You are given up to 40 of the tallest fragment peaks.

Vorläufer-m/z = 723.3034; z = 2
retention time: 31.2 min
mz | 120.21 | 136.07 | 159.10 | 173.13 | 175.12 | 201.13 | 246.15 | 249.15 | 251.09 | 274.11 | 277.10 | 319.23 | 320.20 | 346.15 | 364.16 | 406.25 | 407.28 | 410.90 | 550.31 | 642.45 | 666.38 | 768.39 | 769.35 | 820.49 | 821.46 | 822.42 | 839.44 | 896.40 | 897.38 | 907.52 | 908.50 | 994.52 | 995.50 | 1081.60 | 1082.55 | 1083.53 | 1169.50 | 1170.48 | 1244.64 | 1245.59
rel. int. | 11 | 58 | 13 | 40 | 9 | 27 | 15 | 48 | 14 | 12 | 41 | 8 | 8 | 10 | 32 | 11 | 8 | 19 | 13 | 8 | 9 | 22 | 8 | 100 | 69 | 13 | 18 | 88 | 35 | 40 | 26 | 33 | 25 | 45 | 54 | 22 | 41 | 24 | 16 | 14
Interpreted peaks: 896.40 [y10], 1082.55 [y11], 249.15 [a2], 277.10 [b2], 1169.50 [y12], 897.38 [y10 iso1], 364.16 [b3], 1170.48 [y12 iso1], 768.39 [y8], 1083.53 [y11 iso1], 839.44 [y9], 550.31 [b4 or y6], 159.10 [immonium W], 406.25 [y4], 346.15 [b3-H2O], 769.35 [y8 iso1]
Plausible peptides:
- FESWGACDGSTGTK	very high
Error: -0.4 ppm; Intensity explained: 43%; Bonds covered: 6 of 13; Species: Mus musculus

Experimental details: The sample analysed here came from Mus musculus. The sample: strain: TX1072 female embryonic stem cell line or derived clone; material: embryonic stem cell nuclear extract; extract: anti-FLAG immunoprecipitation, on-bead digest. The enzyme used for digestion was trypsin. Mass spectrometer Orbitrap Fusion, fragmentation HCD. Fragments were measured at unit resolution, so match them within 0.5 m/z.